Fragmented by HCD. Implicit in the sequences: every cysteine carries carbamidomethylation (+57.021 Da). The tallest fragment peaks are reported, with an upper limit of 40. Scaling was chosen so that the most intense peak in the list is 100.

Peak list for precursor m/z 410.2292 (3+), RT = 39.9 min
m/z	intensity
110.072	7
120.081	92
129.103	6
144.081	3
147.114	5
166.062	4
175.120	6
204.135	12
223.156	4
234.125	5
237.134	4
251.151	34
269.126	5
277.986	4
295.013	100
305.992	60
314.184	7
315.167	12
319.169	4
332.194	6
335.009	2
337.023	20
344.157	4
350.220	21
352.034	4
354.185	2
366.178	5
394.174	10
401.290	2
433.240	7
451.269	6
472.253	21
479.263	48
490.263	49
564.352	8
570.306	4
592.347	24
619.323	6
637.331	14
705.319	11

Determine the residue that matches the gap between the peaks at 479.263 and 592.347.
The step is 113.084; leucine or isoleucine (L/I) has residue mass 113.084 and matches it.

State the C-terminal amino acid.
K (lysine).

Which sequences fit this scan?
LHVEIFGTQGK (prob. 99%)

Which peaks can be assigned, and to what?
Imm-H at 110.072, Imm-F at 120.081, y1-H2O at 129.103, y1 at 147.114, y2 at 204.135, a2 at 223.156, int(HV) at 237.134, b2 at 251.151, y3-H2O at 314.184, y3-NH3 at 315.167, y6^2 at 319.169, y3 at 332.194, int(GTQG) at 344.157, b3 at 350.220, int(HVE) at 366.178, y4 at 433.240, a4 at 451.269, y5-H2O at 472.253, b4 at 479.263, y5 at 490.263, a5 at 564.352, b5 at 592.347, y6-H2O at 619.323, y6 at 637.331

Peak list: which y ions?
y1, y2, y3, y4, y5 and y6.